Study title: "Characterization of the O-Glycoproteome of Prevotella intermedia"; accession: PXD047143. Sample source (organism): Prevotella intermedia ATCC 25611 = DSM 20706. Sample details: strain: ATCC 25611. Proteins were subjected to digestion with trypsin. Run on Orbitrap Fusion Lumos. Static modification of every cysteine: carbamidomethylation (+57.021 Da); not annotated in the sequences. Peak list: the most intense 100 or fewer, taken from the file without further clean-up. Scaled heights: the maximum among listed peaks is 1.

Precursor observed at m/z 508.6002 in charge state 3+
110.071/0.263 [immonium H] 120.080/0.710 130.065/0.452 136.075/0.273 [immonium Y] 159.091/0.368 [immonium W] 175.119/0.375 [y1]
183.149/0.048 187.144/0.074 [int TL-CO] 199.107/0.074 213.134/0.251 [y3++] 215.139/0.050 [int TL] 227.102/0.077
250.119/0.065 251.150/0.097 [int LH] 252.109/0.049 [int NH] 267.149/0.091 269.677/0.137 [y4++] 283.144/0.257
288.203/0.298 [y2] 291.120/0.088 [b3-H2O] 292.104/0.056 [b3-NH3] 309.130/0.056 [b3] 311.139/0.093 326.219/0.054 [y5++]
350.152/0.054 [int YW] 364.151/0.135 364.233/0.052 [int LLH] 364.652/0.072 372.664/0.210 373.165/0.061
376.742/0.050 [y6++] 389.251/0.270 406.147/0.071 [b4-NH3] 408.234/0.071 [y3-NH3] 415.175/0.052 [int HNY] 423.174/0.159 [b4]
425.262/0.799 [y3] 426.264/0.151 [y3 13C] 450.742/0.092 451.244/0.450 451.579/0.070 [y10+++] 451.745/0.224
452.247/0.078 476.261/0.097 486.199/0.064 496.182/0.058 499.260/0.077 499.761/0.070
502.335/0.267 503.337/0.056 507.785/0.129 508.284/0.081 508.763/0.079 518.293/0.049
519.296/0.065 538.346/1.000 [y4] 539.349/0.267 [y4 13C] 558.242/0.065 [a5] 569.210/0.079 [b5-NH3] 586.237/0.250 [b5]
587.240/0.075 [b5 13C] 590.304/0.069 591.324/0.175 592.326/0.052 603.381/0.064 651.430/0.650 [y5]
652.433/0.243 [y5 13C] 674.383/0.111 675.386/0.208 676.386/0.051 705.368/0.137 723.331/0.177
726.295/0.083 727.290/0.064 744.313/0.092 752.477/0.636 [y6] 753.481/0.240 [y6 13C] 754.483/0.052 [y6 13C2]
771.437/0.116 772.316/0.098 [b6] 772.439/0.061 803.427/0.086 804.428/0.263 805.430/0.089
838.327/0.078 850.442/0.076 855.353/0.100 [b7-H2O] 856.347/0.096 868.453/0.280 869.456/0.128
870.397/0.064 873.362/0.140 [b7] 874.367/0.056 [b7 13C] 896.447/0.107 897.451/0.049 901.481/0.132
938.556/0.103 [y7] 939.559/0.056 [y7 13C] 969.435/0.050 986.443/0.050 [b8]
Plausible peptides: {"GNHNYWTLLHLR": "99%"}
Modifications: none
Molecular formula: C70H102N22O17
Monoisotopic mass: 1522.7793 Da
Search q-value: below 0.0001
Order not fixed by the main ion series: G1-N2